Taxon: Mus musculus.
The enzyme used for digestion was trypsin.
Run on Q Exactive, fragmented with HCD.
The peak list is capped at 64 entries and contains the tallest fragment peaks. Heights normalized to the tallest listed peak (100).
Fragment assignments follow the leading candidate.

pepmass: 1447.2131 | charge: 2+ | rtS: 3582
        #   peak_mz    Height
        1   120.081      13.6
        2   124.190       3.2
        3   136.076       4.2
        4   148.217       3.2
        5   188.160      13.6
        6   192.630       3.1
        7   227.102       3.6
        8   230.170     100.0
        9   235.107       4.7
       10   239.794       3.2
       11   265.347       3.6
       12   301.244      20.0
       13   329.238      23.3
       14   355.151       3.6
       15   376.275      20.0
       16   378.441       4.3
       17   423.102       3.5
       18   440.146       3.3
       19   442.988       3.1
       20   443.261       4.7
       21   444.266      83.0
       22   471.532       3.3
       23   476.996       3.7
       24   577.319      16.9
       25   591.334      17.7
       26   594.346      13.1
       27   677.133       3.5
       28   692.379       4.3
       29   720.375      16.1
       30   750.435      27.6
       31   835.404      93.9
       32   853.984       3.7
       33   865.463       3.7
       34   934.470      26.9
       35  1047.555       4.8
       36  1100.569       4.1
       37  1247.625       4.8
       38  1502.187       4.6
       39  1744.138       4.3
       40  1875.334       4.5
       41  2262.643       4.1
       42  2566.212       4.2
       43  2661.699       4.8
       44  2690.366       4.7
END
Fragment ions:
mz,ion
376.28,y(1)
594.35,y(2)
750.44,y(4)
865.46,y(5)
329.24,b(1)
444.27,b(2)
591.33,b(3)
720.38,b(4)
835.40,b(5)
934.47,b(6)
1047.56,b(7)
1247.63,b(9)
577.32,y(2)-NH3
301.24,a(1)
692.38,a(4)
227.10,int. EP
235.11,int. SF
120.08,imm F
136.08,imm Y
230.17,cleaved tag
Candidate: (+229.16)-VDFEDVIAEPEGTYSFDGVW(+31.99)K(+229.16)
Posterior probability: 90%
Modified residues: a TMT 6/10/11-plex tag on the N-terminus, dioxidation on W20 and a TMT 6/10/11-plex tag on K21
Elemental formula: C127[13C]8H195N25[15N]2O43
Explained intensity: 83%
Bonds covered: 12 of 20